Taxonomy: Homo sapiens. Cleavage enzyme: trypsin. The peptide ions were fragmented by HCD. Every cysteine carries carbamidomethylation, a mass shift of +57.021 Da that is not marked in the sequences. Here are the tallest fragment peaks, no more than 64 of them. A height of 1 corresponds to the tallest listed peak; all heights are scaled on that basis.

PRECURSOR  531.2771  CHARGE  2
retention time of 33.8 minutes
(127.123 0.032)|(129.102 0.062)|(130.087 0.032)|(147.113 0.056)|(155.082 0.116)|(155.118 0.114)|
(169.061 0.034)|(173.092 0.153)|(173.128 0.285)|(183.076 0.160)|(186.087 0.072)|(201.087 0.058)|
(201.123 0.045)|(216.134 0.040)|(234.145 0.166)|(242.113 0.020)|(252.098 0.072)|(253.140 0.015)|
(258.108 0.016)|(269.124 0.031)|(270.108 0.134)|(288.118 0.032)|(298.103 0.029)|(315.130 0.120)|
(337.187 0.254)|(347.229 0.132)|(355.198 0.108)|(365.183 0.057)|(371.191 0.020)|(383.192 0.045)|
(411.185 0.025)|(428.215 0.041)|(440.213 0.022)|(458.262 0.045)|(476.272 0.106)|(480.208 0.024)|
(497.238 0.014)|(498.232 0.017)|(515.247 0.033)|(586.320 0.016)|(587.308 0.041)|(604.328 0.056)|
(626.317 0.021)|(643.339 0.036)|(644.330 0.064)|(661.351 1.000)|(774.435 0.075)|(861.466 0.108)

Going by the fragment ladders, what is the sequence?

Precursor neutral mass is 1060.540 Da (m/z 531.2771, charge state 2+).

y series, read from the C-terminus, beginning at water plus a proton (19.018):
y1 147.113: +128.095 = K
y2 234.145: +87.032 = S
y3 347.229: +113.084 = L/I
y4 476.272: +129.043 = E
y5 604.328: +128.056 = Q
y6 661.351: +57.023 = G
y7 774.435: +113.084 = L/I
y8 861.466: +87.031 = S
Step from the last y ion to MH+: 200.08 = maybe A + E; order not shown

The b ions, taken from the N-terminus, build up from a proton (1.007):
b2 201.087: +200.080 = maybe A + E; order not shown
b3 288.118: +87.031 = S

Result: [200.080 Da]SLGQELSK, incomplete where a mass is shown. Each L may be isoleucine.

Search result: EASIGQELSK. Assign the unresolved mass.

EA weighs 200.080, for the gap of 200.080.
The peptide's calculated mass is 1060.540 Da.

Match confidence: 0.99
Fragment assignments: 129.102 (y1-H2O), 130.087 (y1-NH3), 147.113 (y1), 173.092 (a2), 173.128 (internal-SI-CO), 183.076 (b2-H2O), 186.087 (internal-GQ), 201.087 (b2), 201.123 (internal-SI), 216.134 (y2-H2O), 234.145 (y2), 258.108 (internal-QE), 270.108 (b3-H2O), 288.118 (b3), 315.130 (internal-GQE), 347.229 (y3), 371.191 (internal-QEL), 383.192 (b4-H2O), 428.215 (internal-IGQE), 440.213 (b5-H2O), 458.262 (y4-H2O), 476.272 (y4), 586.320 (y5-H2O), 587.308 (y5-NH3), 604.328 (y5), 643.339 (y6-H2O), 644.330 (y6-NH3), 661.351 (y6), 774.435 (y7), 861.466 (y8)